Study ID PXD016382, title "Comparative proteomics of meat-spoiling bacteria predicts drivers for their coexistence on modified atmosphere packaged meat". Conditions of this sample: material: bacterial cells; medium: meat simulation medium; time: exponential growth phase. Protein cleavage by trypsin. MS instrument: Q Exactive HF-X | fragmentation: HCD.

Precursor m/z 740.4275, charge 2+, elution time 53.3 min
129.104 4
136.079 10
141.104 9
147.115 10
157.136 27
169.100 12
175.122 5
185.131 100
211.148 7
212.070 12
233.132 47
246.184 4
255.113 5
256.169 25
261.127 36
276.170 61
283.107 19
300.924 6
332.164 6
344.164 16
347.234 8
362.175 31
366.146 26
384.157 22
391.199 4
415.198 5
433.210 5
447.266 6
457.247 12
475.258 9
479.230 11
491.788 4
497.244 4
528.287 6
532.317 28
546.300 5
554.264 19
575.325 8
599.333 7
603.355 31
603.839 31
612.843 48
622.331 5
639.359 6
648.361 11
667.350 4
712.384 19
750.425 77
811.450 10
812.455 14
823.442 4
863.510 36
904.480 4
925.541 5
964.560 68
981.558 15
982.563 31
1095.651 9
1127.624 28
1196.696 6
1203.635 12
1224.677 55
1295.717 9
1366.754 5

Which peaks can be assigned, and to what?
y_1 +K = 147.12; y_2 +V = 246.18; y_3 +T = 347.23; y_5 +GQ = 532.32; y_6 +A = 603.36; y_7 +F = 750.43; y_8 +I = 863.51; y_9 +T = 964.56; y_10 +Y = 1127.62; y_11 +P = 1224.68; y_11²⁺ = 612.84; y_12 +A = 1295.72; y_12²⁺ = 648.36; y_13 +A = 1366.75; b_2 +IA = 185.13; b_3 +A = 256.17; y_1-H2O = 129.10; y_11-H2O²⁺ = 603.84; y_12-H2O²⁺ = 639.36; b_6-H2O = 599.33; a_2 = 157.14; internal AP-CO = 141.10; internal AP = 169.10; internal PY-CO = 233.13; internal PY = 261.13; internal APY = 332.16; internal PYT-H2O = 344.16; internal PYT = 362.18; internal PYTI = 475.26; internal PYTIF = 622.33; immonium Y = 136.08

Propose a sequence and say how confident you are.
IAAPYTIFAGQTVK
ID confidence: 99%

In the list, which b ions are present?
b2 and b3.

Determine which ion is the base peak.
m/z 185.131: b_2, the first 2 residues (IA), charge 1+.